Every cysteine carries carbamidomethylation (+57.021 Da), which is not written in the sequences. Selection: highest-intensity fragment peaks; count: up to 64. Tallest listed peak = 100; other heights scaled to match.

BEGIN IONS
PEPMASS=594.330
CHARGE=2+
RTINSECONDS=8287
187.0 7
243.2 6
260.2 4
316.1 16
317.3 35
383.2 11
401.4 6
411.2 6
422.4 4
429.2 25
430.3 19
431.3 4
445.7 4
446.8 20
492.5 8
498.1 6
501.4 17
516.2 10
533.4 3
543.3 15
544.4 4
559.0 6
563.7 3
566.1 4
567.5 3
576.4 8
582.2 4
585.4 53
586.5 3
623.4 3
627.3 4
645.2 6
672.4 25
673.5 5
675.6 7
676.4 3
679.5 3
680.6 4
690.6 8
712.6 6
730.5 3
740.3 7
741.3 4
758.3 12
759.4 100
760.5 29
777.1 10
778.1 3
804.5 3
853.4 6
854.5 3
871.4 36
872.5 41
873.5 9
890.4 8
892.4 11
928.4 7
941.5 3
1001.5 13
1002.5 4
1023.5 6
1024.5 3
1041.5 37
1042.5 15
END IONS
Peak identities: 260.2: y2 +IK, 317.3: y3 +G, 430.3: y4 +L, 543.3: y5 +L, 672.4: y6 +E, 759.4: y7 +S, 872.5: y8 +L, 1001.5: y9 +E, 501.4: y9^2+, 187.0: b2 +AD, 316.1: b3 +E, 429.2: b4 +L, 516.2: b5 +S, 645.2: b6 +E, 758.3: b7 +L, 871.4: b8 +L, 928.4: b9 +G, 1041.5: b10 +I, 243.2: y2-17, 411.2: b4-18, 498.1: b5-18, 627.3: b6-18, 740.3: b7-18, 853.4: b8-18, 1023.5: b10-18, 585.4: precursor-18^2+, 431.3: y4 iso1, 544.4: y5 iso1, 673.5: y6 iso1, 741.3: b7-18 iso1, 760.5: y7 iso1, 873.5: y8 iso1, 1002.5: y9 iso1, 1024.5: b10-18 iso1, 1042.5: b10 iso1
Putative IDs:
#1 ADELSELLGIK: high, 99%
PTMs: none; Elemental formula: C52H90N12O19; Theoretical neutral mass: 1186.6445 Da; Share of listed intensity explained: 78%; Backbone bonds with an ion: 9 of 10; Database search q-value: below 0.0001; Neutral mass: 1186.645 Da

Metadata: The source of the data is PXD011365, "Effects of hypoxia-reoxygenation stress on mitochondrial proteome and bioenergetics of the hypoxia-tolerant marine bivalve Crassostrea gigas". The sample is from Magallana gigas. Digestion enzyme: trypsin. How were the ions fragmented? By CID. MS2 resolution: low (0.5 m/z tolerance).